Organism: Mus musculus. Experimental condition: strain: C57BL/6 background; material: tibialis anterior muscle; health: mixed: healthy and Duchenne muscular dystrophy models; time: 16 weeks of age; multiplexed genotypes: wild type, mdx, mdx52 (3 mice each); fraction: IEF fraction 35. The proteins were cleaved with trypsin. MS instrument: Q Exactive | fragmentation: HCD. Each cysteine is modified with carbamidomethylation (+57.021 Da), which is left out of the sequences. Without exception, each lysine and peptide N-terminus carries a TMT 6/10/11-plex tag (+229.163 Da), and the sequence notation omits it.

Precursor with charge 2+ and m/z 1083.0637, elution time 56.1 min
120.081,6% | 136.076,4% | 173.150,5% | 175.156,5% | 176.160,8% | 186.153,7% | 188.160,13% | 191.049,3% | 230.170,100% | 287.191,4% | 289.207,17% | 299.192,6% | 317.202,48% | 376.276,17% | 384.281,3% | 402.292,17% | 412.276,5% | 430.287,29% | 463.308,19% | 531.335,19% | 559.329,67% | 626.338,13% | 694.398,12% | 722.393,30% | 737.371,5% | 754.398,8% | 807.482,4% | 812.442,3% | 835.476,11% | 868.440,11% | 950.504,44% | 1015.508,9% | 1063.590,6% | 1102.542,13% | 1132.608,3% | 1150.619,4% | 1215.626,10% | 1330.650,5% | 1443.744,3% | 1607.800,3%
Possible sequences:
- SLEYLDLSFNQM[Dioxidation]SK, probability 90%
PTMs: dioxidation on M12; Formula: C90[13C]8H155N19[15N]2O31S; Share of listed intensity explained: 90%; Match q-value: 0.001; Taxon: Mus musculus; Residues the ladder does not order: none
Marked peaks:
imm(F) 120.08
imm(Y) 136.08
intact tag 230.17
a1 289.21
b1 317.20
y1 376.28
a2 402.29
b2-H2O 412.28
b2 430.29
y2 463.31
a3 531.34
b3 559.33
y3 626.34
a4 694.40
b4 722.39
y4-NH3 737.37
y4 754.40
a5 807.48
b5 835.48
y5 868.44
b6 950.50
y6 1015.51
b7 1063.59
y7 1102.54
b8-H2O 1132.61
b8 1150.62
y8 1215.63
y9 1330.65
y10 1443.74